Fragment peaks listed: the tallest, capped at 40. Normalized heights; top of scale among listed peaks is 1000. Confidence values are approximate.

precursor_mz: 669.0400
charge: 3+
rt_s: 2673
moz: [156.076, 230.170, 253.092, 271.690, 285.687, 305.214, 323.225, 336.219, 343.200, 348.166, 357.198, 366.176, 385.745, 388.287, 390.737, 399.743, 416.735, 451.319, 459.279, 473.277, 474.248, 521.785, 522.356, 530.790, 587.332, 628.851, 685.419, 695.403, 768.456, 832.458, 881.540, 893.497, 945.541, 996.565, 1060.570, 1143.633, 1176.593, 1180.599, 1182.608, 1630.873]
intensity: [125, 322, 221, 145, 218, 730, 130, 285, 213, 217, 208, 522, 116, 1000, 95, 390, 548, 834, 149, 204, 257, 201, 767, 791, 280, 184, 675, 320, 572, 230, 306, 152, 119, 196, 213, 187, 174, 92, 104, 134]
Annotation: y1 at 451.319, y2 at 522.356, y3 at 685.419, y4 at 832.458, y4^2+ at 416.735, b3 at 366.176, b4^2+ at 399.743, b5 at 945.541, b5^2+ at 473.277, b6 at 1060.570, b6^2+ at 530.790, b7^2+ at 587.332, y4-CH4SO at 768.456, y5-CH4SO at 881.540, y6-CH4SO at 996.565, y7-CH4SO at 1143.633, b3-H2O at 348.166, b4-H2O^2+ at 390.737, b6-H2O^2+ at 521.785, internal-DH at 253.092, internal-K[+304.2071]FD at 695.403, tag ion at 305.214
Rank 1: LDHK[+304.2071]FDLM[+15.9949]YAK[+304.2071] [0.99]
Modified residues: a TMTpro tag on K4, oxidation on M8 and a TMTpro tag on K11
Formula: C80[13C]14H147N17[15N]4O24S
Matched intensity: 68%
Measured neutral mass: 2004.098 Da
Order taken from the database: L1-H3

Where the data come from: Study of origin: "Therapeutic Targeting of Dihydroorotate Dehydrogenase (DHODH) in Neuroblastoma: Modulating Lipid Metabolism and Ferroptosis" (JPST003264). The biological source of the sample is Homo sapiens. Cells lysed in SDC/SLS phase-transfer buffer, reduced, alkylated, Lys-C/trypsin digested, TMTpro 18-plex labelled, pooled, high-pH reversed-phase fractionated into 8 fractions; nano-LC C18 50 min gradient, Orbitrap Fusion Lumos DDA HCD MS2. The sample: strain: SK-N-BE(2)C; material: cells; medium: DMEM with 10% fetal bovine serum; mixed conditions: Regorafenib vs DMSO vehicle, DHODH shRNA knockdown vs LacZ control; fraction: fraction 7. Digest: trypsin. Which instrument and fragmentation? Orbitrap Fusion Lumos and HCD.